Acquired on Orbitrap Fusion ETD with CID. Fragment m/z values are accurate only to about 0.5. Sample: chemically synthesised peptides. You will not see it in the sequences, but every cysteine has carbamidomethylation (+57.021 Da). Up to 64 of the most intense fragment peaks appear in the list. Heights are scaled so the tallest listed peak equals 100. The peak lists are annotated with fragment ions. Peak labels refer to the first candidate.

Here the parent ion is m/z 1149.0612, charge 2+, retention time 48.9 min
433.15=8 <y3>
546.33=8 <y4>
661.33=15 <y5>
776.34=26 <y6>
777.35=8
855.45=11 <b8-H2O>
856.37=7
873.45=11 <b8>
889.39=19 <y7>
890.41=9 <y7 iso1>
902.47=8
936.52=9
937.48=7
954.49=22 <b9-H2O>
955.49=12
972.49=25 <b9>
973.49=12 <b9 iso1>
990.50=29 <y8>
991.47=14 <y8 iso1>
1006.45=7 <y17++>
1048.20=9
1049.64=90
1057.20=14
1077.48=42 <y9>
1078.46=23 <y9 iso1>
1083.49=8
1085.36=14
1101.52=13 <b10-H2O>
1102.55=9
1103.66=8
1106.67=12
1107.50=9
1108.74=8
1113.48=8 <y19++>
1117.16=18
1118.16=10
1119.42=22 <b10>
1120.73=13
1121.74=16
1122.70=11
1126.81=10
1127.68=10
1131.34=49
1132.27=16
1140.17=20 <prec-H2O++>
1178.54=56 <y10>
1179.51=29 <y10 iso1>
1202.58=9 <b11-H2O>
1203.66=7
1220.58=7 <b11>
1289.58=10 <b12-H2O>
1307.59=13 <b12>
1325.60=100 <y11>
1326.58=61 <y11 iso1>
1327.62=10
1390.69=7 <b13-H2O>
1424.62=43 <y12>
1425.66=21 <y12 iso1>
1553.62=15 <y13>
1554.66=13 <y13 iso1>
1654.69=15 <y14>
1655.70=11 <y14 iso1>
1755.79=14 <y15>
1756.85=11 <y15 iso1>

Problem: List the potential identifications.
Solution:
* ATIQQTTEVFTSTLDDLEER | almost certain

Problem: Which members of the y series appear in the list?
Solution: y3, y4, y5, y6, y7, y8, y9, y10, y11, y12, y13, y14, y15, y17 and y19.